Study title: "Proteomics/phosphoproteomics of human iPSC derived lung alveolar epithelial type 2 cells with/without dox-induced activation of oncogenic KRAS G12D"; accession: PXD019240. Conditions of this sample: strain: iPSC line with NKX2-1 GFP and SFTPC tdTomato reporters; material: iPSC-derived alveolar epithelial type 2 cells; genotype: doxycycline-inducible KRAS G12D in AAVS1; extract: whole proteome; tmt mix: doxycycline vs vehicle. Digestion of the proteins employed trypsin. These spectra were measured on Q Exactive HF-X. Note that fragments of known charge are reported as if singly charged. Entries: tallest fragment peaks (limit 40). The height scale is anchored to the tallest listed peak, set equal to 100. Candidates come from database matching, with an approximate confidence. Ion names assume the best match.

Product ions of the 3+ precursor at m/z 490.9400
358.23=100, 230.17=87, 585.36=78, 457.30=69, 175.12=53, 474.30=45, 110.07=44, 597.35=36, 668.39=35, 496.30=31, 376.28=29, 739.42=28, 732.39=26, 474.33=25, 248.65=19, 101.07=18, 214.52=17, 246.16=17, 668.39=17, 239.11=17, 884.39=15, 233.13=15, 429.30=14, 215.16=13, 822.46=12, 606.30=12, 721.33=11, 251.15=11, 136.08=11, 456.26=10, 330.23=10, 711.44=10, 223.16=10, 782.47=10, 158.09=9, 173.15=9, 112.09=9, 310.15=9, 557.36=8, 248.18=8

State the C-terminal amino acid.
Arginine, written R.

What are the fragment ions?
imm. Q at 101.07, imm. H at 110.07, imm. R-NH3 at 112.09, y1-NH3+ at 158.09, y1+ at 175.12, int HI-CO at 223.16, whole tag at 230.17, int TH at 239.11, y2+ at 246.16, y4++ at 248.65, int HI at 251.15, int ATH at 310.15, a1+ at 330.23, b1+ at 358.23, a2+ at 429.30, b2+ at 457.30, y4+ at 496.30, a3+ at 557.36, b3+ at 585.36, y5+ at 597.35, y6+ at 668.39, b4-CH4SO+ at 668.39, b4+ at 732.39, y7+ at 739.42, y8-CH4SO+ at 822.46

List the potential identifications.
(+229.16)-QVQM(+15.99)AATHIAR - 99%

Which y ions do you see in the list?
y1, y2, y4, y5, y6 and y7.

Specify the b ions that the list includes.
b1, b2, b3 and b4.

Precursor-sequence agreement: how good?
From the calculated m/z, 490.9398, an error of +0.4 ppm follows.